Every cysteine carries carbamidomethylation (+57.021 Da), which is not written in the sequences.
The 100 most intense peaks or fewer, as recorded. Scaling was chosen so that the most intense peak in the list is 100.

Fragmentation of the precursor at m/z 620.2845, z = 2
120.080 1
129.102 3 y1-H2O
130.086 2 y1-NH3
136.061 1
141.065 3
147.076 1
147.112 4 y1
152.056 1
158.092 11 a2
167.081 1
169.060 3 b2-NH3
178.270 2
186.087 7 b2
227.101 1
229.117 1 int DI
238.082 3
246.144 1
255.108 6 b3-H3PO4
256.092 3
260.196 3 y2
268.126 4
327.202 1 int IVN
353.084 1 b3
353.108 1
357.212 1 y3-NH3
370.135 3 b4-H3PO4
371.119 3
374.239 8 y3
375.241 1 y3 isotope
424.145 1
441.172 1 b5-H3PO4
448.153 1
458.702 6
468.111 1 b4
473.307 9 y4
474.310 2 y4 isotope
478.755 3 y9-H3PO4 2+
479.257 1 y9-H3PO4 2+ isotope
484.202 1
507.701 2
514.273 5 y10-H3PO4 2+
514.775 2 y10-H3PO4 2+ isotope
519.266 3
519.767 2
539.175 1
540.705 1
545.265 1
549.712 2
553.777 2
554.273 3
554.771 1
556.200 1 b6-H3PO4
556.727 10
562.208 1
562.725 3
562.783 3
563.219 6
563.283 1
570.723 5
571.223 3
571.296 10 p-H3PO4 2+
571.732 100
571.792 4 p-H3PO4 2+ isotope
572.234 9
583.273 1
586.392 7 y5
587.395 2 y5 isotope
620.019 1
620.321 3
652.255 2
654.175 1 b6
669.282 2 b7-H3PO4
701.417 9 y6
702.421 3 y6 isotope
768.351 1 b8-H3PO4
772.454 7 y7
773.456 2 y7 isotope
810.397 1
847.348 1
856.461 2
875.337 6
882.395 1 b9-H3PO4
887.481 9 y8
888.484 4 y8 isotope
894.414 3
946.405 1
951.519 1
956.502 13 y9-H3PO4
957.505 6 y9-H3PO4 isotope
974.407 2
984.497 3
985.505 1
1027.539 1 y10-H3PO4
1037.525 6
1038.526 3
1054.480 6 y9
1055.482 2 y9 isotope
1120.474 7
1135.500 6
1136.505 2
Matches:
1. NAS[+79.9663]DADIVNIK (0.99)
Molecular formula: C48H83N14O22P
Error: +0.0 ppm
Cleavages seen: 9 of 10
Neutral mass: 1238.554 Da

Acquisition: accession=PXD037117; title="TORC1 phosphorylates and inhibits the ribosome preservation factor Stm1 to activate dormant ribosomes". The study's record names Saccharomyces cerevisiae and Homo sapiens. Conditions of this sample: extract: phosphopeptides (Fe(III)-IMAC enrichment). The experiment used Orbitrap Fusion Lumos as its mass spectrometer.